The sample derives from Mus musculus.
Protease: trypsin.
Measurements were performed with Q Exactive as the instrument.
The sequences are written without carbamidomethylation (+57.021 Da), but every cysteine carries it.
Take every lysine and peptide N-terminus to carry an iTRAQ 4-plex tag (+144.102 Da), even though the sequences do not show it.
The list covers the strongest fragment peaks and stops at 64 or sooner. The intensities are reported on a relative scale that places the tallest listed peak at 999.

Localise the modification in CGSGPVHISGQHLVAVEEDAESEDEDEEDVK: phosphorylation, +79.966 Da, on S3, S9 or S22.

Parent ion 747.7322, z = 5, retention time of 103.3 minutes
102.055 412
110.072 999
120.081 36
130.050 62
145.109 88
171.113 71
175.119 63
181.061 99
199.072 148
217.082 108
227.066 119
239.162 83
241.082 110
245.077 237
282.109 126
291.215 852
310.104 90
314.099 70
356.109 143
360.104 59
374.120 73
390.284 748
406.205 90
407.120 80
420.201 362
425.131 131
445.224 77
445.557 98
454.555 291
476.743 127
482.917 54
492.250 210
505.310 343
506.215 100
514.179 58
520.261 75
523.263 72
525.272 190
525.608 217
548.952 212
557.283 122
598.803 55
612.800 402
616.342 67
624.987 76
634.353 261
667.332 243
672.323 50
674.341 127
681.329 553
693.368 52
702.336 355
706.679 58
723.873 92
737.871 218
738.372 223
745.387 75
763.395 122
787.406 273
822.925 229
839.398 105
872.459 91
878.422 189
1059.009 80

With the modification at S22, the peptide reads CGSGPVHISGQHLVAVEEDAES(+79.97)EDEDEEDVK. For b12+++ at 454.555, b11++ at 612.800 and b12++ at 681.329, S22 gives a match and placement on S9 gives none. There is a fit between b7++ at 420.201, b11++ at 612.800 and b12++ at 681.329 and S22, and none between b7++ at 420.201, b11++ at 612.800 and b12++ at 681.329 and S3.

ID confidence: very high
Annotation: imm E (102.055) | imm H (110.072) | tag ion (145.109) | VA internal (171.113) | ED-CO internal (217.082) | ED-H2O internal (227.066) | ED internal (245.077) | y1 (291.215) | EED-H2O internal (356.109) | DED internal (360.104) | EED internal (374.120) | y2 (390.284) | b7++ (420.201) | b12+++ (454.555) | b8++ (476.743) | b13+++ (492.250) | y3 (505.310) | b4 (506.215) | b9++ (520.261) | b14+++ (525.272) | b14+++ isotope (525.608) | b15+++ (548.952) | b11++ (612.800) | y4-H2O (616.342) | b17+++ (624.987) | y4 (634.353) | b12-H2O++ (672.323) | a6 (674.341) | b12++ (681.329) | b6 (702.336) | b13++ (737.871) | b13++ isotope (738.372) | y5-H2O (745.387) | y5 (763.395) | b14++ (787.406) | b15++ (822.925) | b7 (839.398) | b16++ (872.459) | y6 (878.422) | b19++ (1059.009)